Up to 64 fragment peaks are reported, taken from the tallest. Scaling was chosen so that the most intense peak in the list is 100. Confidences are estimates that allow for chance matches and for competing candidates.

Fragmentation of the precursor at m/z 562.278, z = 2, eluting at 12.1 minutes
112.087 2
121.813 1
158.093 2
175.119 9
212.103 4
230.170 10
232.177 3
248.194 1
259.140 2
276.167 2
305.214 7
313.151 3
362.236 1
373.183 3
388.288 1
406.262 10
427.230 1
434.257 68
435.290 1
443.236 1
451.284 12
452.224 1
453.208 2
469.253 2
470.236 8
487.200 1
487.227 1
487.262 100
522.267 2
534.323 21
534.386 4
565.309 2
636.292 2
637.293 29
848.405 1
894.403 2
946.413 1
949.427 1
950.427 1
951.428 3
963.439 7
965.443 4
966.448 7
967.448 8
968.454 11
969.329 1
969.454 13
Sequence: (tmtpro)-GC(cam)DPNTR (near certain, 98%)
Molecular formula: C38[13C]7H75N13[15N]2O16S
Calculated mass: 1122.5412 Da
Matched intensity: 47%
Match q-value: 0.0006
What each peak is:
112.087 2 imm(R-NH3)
121.813 1 ?
158.093 2 y1-NH3
175.119 9 y1
212.103 4 int PN
230.170 10 ?
232.177 3 ?
248.194 1 ?
259.140 2 y2-NH3
276.167 2 y2
305.214 7 cleaved tag
313.151 3 int PNT
362.236 1 b1
373.183 3 y3-NH3
388.288 1 ?
406.262 10 ?
427.230 1 ?
434.257 68 ?
435.290 1 ?
443.236 1 ?
451.284 12 ?
452.224 1 ?
453.208 2 ?
469.253 2 y4-H2O
470.236 8 y4-NH3
487.200 1 ?
487.227 1 ?
487.262 100 y4
522.267 2 b2
534.323 21 ?
534.386 4 ?
565.309 2 ?
636.292 2 ?
637.293 29 b3
848.405 1 ?
894.403 2 ?
946.413 1 ?
949.427 1 ?
950.427 1 ?
951.428 3 ?
963.439 7 ?
965.443 4 ?
966.448 7 ?
967.448 8 ?
968.454 11 ?
969.329 1 ?
969.454 13 ?

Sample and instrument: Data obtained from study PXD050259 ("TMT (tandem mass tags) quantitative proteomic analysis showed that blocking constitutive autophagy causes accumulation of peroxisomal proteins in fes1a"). In terms of species, the sample is from Arabidopsis thaliana. Recorded for this sample: material: seedlings; medium: MS solid medium. Protease: trypsin. Instrument: Q Exactive HF; fragmentation: HCD.